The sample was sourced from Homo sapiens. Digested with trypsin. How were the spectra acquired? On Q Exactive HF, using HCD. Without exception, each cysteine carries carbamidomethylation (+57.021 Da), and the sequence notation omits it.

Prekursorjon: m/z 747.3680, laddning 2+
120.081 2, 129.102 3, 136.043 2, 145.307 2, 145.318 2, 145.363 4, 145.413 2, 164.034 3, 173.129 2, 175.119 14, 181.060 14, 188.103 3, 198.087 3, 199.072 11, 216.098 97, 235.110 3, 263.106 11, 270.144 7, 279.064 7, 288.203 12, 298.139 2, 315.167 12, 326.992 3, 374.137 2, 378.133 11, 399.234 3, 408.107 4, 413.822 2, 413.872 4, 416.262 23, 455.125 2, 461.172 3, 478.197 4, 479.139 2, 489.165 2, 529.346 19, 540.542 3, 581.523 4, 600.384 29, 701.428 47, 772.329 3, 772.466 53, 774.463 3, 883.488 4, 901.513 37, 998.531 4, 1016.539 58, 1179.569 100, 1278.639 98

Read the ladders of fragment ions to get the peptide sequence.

The precursor, m/z 747.3680 with charge state 2+, has neutral mass 1492.721 Da.

Series: y; read from: C-terminus; start: water plus a proton (19.018):
y1 175.119: +156.101 = R
y2 288.203: +113.084 = L/I
y3 416.262: +128.059 = Q
y4 529.346: +113.084 = L/I
y5 600.384: +71.038 = A
y6 701.428: +101.044 = T
y7 772.466: +71.038 = A
y8 901.513: +129.047 = E
y9 1016.539: +115.026 = D
y10 1179.569: +163.030 = M(+31.99)
y11 1278.639: +99.070 = V
Difference between MH+ and the last y ion: 215.09 = possibly N + T, or Q + S (order not shown)

b ions, from the N-terminus, starting at a proton (1.007):
b2 216.098: +215.091 = possibly N + T, or Q + S (order not shown)
b3 315.167: +99.069 = V
b4 478.197: +163.030 = M(+31.99)

From these steps alone: [215.091]VM[Dioxidation]DEATALQLR. Leu and Ile weigh the same, so both are written L.

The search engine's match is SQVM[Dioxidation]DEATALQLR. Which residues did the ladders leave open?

215.091 Da is SQ, whose residues add up to 215.091.
The peptide's calculated mass is 1492.719 Da.

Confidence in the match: fairly confident, 90%
Marked peaks:
  1179.569 y10
  1278.639 y11
  216.098 b2
  1016.539 y9
  772.466 y7
  701.428 y6
  901.513 y8
  600.384 y5
  416.262 y3
  529.346 y4
  175.119 y1
  315.167 b3
  288.203 y2
  378.133 int(VM[Dioxidation]D)
  199.072 b2-NH3
  263.106 int(VM[Dioxidation])
  279.064 int(M[Dioxidation]D)
  408.107 int(M[Dioxidation]DE)
  478.197 b4
  998.531 y9-H2O
  198.087 b2-H2O
  188.103 a2
  235.110 int(VM[Dioxidation]-CO)
  399.234 y3-NH3
  461.172 b4-NH3
  298.139 b3-NH3